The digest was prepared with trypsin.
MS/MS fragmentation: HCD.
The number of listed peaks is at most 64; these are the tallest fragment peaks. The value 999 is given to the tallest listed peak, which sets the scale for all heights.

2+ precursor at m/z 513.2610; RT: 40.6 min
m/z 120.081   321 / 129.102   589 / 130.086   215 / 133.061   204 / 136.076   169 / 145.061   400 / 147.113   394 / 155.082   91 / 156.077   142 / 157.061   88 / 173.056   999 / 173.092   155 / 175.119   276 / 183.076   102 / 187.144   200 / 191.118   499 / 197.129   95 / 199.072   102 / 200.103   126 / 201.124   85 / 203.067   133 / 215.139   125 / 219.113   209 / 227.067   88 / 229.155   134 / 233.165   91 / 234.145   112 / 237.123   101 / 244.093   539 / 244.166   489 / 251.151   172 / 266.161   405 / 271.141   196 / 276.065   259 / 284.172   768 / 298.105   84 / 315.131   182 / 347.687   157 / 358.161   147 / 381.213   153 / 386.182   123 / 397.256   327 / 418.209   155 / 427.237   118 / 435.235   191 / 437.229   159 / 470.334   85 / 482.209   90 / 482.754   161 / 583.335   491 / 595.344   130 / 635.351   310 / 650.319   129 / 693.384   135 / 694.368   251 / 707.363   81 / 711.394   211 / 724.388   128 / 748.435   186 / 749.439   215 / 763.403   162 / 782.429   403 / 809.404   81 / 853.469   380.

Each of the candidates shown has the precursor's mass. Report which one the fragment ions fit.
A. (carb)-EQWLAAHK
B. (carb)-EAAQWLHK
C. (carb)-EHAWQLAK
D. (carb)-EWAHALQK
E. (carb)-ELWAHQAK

B, that is, (carb)-EAAQWLHK.

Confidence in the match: secure, 99%
Ion assignments: 129.102 = y1-H2O, 130.086 = y1-NH3, 145.061 = a1, 147.113 = y1, 173.056 = b1, 200.103 = int. AQ, 244.093 = b2, 251.151 = int. LH, 266.161 = y2-H2O, 271.141 = int. AAQ, 284.172 = y2, 315.131 = b3, 347.687 = y5-NH3 2+, 386.182 = int. AQW, 397.256 = y3, 427.237 = y7 2+, 437.229 = int. WLH, 583.335 = y4, 694.368 = y5-NH3, 711.394 = y5, 782.429 = y6, 853.469 = y7